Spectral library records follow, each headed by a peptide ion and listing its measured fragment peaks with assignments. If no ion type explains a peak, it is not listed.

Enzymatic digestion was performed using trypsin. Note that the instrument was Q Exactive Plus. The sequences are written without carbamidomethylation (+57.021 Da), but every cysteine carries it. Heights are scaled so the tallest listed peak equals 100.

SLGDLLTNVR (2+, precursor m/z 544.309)
> 86.097(25) [L/I immonium]
> 87.056(3) [N immonium]
> 173.128(100) [a2]
> 175.119(7) [y1]
> 201.123(28) [b2]
> 258.145(5) [b3]
> 274.188(2) [y2]
> 286.140(6) [internal LGD]
> 355.160(4) [b4-H2O]
> 373.171(8) [b4]
> 388.230(4) [y3]
> 399.224(2) [internal LGDL]
> 458.262(3) [a5]
> 468.244(3) [b5-H2O]
> 486.257(2) [b5]
> 489.278(25) [y4]
> 535.306(2) [prec-H2O(2+)]
> 602.361(28) [y5]
> 715.445(21) [y6]
> 830.470(9) [y7]
> 869.480(3) [y8-H2O]
> 887.493(64) [y8]
How sure: 0.99

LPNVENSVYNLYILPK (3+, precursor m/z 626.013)
> 136.076(100) [Y immonium]
> 226.155(10) [y2-H2O]
> 244.165(79) [y2]
> 278.113(15) [internal YN]
> 357.249(14) [y3]
> 391.197(10) [internal YNL]
> 470.335(10) [y4]
> 553.294(10) [b5]
> 633.397(27) [y5]
> 667.347(29) [b6]
> 736.361(16) [b7-H2O]
> 737.353(10) [b7-NH3]
> 746.480(11) [y6]
> 754.377(17) [b7]
> 860.518(36) [y7]
> 1023.582(27) [y8]
How sure: 0.99

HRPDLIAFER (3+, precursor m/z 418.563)
> 102.055(4) [E immonium]
> 110.071(28) [H immonium]
> 112.087(1) [R-NH3 immonium]
> 120.081(17) [F immonium]
> 147.587(2) [b2(2+)]
> 157.133(2) [internal IA-CO]
> 158.092(2) [y1-NH3]
> 175.119(21) [y1]
> 185.128(2) [internal IA]
> 191.118(4) [internal AF-CO]
> 213.087(4) [internal PD]
> 219.112(2) [internal AF]
> 226.118(5) [y3(2+)]
> 253.627(100) [b4(2+)]
> 261.635(1) [y4(2+)]
> 277.140(6) [b2-NH3]
> 287.136(6) [y2-NH3]
> 294.167(5) [b2]
> 304.160(8) [y2]
> 310.169(24) [b5(2+)]
> 326.171(1) [internal PDL]
> 366.709(9) [b6(2+)]
> 402.230(5) [b7(2+)]
> 451.230(32) [y3]
> 489.215(1) [b4-NH3]
> 505.241(1) [y4-NH3]
> 506.247(35) [b4]
> 522.267(86) [y4]
> 558.809(4) [y9(2+)]
> 559.306(5) [y9(2+) M+1]
> 591.337(2) [a5]
> 602.306(2) [b5-NH3]
> 619.330(54) [b5]
> 635.350(15) [y5]
> 732.415(6) [b6]
> 748.430(9) [y6]
> 803.451(4) [b7]
> 863.454(2) [y7]
> 960.506(2) [y8]
How sure: 0.99

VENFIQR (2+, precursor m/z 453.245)
> 72.081(100) [V immonium]
> 84.045(4) [E-H2O immonium]
> 86.097(27) [L/I immonium]
> 87.056(5) [N immonium]
> 102.055(9) [E immonium]
> 120.081(7) [F immonium]
> 175.119(14) [y1]
> 201.123(54) [a2]
> 226.082(2) [internal EN-H2O]
> 229.118(28) [b2]
> 234.124(3) [internal NF-CO]
> 242.149(1) [internal IQ]
> 244.092(3) [internal EN]
> 262.119(3) [internal NF]
> 286.150(6) [y2-NH3]
> 303.177(12) [y2]
> 343.160(6) [b3]
> 375.203(2) [internal NFI]
> 399.235(2) [y3-NH3]
> 416.261(15) [y3]
> 563.329(15) [y4]
> 660.346(7) [y5-NH3]
> 677.371(60) [y5]
> 788.397(3) [y6-H2O]
> 789.388(5) [y6-NH3]
> 806.414(18) [y6]
How sure: 0.99